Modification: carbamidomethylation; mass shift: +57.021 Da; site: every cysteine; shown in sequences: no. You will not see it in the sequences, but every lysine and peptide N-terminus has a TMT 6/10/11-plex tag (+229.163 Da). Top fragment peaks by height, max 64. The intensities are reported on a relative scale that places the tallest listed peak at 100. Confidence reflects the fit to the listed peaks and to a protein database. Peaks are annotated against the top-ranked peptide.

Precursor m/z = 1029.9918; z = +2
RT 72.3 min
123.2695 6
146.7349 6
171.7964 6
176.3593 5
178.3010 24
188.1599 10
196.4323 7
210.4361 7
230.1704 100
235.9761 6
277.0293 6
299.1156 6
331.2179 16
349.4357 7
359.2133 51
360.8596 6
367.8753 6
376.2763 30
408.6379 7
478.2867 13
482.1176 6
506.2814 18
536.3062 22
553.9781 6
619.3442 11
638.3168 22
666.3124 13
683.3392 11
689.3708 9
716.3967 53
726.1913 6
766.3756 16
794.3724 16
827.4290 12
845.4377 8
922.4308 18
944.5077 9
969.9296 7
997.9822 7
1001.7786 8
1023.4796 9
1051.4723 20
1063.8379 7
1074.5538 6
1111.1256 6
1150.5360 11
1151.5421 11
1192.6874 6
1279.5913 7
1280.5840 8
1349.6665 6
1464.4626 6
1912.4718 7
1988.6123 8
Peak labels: 376.2763 = y1; 536.3062 = y2; 683.3392 = y3; 359.2133 = b1; 506.2814 = b2; 666.3124 = b3; 794.3724 = b4; 922.4308 = b5; 1051.4723 = b6; 1150.5360 = b7; 1279.5913 = b8; 619.3442 = y3-64; 716.3967 = y4-64; 845.4377 = y5-64; 944.5077 = y6-64; 331.2179 = a1; 478.2867 = a2; 638.3168 = a3; 766.3756 = a4; 1023.4796 = a6; 230.1704 = whole tag; 1151.5421 = b7 13C; 1280.5840 = b8 13C
Best match: EFCQQEVEPM[+15.9949]CK (prob. 99%)
PTMs: oxidation on M10
Formula: C81[13C]8H141N19[15N]2O28S3
Theoretical neutral mass: 2057.9626 Da
Matched intensity: 68%
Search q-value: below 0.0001
Protein: Ubiquitin thioesterase OTUB1 (Otub1, Q7TQI3)
Order taken from the database: none

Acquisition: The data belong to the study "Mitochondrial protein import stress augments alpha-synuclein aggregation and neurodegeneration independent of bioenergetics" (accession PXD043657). Sampled organism(s): Mus musculus. Recorded for this sample: material: spinal cord, Triton X-100 insoluble fraction; extract: 0.5% Triton X-100 insoluble fraction. Peptides were produced with trypsin as the protease. Instrument of acquisition: Orbitrap Fusion Lumos.